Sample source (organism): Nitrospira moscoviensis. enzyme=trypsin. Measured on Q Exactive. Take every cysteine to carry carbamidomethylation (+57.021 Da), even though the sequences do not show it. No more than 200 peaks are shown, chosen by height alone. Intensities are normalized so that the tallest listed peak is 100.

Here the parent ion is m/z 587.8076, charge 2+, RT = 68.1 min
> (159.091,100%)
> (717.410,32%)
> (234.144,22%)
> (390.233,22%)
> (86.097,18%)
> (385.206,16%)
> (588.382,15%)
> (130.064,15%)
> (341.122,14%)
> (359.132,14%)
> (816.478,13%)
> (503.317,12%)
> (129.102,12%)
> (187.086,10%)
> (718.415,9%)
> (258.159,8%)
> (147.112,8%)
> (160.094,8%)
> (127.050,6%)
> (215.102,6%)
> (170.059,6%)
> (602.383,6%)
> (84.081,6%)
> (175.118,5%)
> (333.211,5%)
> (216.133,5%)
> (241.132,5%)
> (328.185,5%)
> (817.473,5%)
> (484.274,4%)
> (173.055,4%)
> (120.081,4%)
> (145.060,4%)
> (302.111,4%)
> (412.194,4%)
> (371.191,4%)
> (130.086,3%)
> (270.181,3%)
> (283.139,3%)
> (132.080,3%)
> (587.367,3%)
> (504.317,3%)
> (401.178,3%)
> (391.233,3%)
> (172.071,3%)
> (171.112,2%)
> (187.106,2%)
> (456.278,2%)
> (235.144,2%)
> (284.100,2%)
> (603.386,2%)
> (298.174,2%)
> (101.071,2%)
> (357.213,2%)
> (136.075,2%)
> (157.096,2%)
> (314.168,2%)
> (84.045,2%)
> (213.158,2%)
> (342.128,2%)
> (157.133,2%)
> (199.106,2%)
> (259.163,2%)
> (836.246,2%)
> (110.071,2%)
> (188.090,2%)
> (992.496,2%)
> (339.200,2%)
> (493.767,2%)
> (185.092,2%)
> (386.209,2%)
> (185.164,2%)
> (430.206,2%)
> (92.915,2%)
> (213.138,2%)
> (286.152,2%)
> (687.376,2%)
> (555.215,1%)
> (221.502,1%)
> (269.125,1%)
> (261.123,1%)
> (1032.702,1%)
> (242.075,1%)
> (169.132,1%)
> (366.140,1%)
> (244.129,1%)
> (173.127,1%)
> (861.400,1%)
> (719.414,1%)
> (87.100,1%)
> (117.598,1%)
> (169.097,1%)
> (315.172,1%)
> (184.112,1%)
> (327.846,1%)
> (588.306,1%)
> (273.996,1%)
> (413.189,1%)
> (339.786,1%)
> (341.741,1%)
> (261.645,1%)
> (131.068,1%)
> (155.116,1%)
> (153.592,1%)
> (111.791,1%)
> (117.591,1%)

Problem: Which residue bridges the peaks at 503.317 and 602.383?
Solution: The spacing comes out at 99.066. That corresponds to valine (V), residue mass 99.068.

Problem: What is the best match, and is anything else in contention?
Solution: GDWVDVIGVSK
ID confidence: almost certain, 99%

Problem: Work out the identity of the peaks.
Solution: 84.081: imm. K-NH3 | 86.097: imm. L/I | 87.100: imm. L/I+i | 129.102: y(1)-H2O | 130.086: y(1)-NH3 | 145.060: a(2) | 147.112: y(1) | 157.096: internal-GV | 159.091: imm. W | 160.094: imm. W+i | 169.097: internal-VS-H2O | 171.112: internal-IG | 173.055: b(2) | 185.164: internal-VI-CO | 187.106: internal-VS | 213.158: internal-VI | 215.102: internal-VD | 216.133: y(2)-H2O | 234.144: y(2) | 235.144: y(2)+i | 244.129: internal-GVS | 258.159: internal-WV-CO | 259.163: internal-WV-CO+i | 270.181: internal-VIG | 286.152: internal-WV | 302.111: internal-DW | 314.168: internal-VDV | 328.185: internal-DVI | 333.211: y(3) | 341.122: b(3)-H2O | 342.128: b(3)-H2O+i | 357.213: internal-IGVS | 359.132: b(3) | 385.206: internal-DVIG | 386.209: internal-DVIG+i | 390.233: y(4) | 391.233: y(4)+i | 401.178: internal-DWV | 503.317: y(5) | 504.317: y(5)+i | 555.215: b(5)-H2O | 602.383: y(6) | 603.386: y(6)+i | 717.410: y(7) | 718.415: y(7)+i | 719.414: y(7)+2i | 816.478: y(8)

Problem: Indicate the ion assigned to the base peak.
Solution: Identity of m/z 159.091: imm. W - the immonium ion of tryptophan.

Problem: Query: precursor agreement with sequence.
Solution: m/z (calc) = 587.8088; error = -2.0 ppm.